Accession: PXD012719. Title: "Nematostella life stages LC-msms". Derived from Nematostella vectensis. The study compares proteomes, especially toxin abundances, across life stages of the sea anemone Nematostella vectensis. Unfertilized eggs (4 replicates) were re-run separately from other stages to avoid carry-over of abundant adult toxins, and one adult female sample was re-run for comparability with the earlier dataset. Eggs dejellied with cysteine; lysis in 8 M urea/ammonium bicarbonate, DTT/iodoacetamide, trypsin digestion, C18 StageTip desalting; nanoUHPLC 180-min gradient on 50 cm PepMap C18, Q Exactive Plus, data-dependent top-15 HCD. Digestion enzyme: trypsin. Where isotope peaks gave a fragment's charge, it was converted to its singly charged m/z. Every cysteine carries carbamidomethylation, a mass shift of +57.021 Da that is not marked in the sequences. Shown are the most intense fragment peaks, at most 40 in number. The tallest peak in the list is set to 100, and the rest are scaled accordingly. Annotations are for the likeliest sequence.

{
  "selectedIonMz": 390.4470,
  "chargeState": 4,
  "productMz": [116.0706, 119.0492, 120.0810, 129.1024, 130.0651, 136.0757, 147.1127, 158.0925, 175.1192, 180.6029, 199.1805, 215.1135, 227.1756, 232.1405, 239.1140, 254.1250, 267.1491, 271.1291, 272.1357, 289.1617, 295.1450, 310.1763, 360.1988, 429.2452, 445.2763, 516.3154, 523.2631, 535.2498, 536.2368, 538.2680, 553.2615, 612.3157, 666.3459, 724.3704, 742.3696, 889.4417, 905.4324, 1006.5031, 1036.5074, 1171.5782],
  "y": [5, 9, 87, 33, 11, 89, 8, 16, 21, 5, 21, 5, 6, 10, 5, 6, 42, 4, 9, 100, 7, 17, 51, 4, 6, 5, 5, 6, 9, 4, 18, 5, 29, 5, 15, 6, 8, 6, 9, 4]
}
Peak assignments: 175.1192 y1, 232.1405 y2, 289.1617 y3, 360.1988 y4, 180.6029 y4^2+, 523.2631 y5, 295.1450 b2, 538.2680 b4, 1036.5074 b9, 158.0925 y1-17, 215.1135 y2-17, 272.1357 y3-17, 267.1491 a2, 429.2452 internal KDGK, 120.0810 immonium F, 136.0757 immonium Y
Peptide call: FFKDGKPSEYAGGR [confident]
Error: +0.8 ppm
Bonds covered: 7 of 13
Protein match: Protein disulfide-isomerase (NEMVEDRAFT_v1g118540, A7SHH5)
Organism: Nematostella vectensis
Neutral mass: 1557.759 Da
Stretches of unproven order: K3-D4, G5-E9